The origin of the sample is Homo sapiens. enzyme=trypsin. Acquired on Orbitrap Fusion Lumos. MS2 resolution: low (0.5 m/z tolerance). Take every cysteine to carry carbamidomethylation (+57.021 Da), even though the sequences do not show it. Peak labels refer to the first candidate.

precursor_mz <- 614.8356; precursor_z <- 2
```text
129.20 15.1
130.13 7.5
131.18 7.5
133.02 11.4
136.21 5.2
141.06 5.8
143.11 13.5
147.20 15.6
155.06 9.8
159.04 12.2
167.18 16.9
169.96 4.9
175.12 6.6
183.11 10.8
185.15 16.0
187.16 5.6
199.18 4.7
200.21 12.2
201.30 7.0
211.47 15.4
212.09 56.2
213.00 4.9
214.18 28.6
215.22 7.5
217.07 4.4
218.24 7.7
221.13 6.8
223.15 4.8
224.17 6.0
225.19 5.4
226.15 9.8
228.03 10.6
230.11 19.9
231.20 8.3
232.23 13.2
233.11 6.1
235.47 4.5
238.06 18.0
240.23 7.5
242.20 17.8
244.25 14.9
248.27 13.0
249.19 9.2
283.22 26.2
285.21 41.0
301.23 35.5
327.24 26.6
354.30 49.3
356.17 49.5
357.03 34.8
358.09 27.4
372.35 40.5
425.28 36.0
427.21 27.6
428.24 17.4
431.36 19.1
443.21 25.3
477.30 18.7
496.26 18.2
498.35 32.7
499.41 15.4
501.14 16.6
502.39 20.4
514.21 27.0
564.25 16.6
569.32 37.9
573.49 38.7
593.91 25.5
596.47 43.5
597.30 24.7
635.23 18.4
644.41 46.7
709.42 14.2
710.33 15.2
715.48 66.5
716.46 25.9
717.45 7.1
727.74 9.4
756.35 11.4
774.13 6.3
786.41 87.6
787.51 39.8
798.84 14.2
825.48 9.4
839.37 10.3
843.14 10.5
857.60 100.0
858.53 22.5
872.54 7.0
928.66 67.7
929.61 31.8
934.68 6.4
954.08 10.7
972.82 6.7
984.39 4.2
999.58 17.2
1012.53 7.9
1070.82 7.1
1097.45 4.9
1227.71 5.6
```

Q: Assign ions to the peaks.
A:
  147.20 y1
  244.25 y2
  301.23 y3
  573.49 y6
  285.21 b2
  372.35 b6²⁺
  928.66 b8
  129.20 y1-H2O
  226.15 y2-H2O
  283.22 y3-H2O
  929.61 b8 iso1

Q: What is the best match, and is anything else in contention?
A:
1. KRLEESQGGPK (confidence 0.85)
2. QQDLEIAKQR (confidence 0.10)

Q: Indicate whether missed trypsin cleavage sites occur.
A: Count: 2. Location: after K1 and R2.

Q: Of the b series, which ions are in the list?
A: b2, b6 and b8.

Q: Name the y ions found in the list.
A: y1, y2, y3 and y6.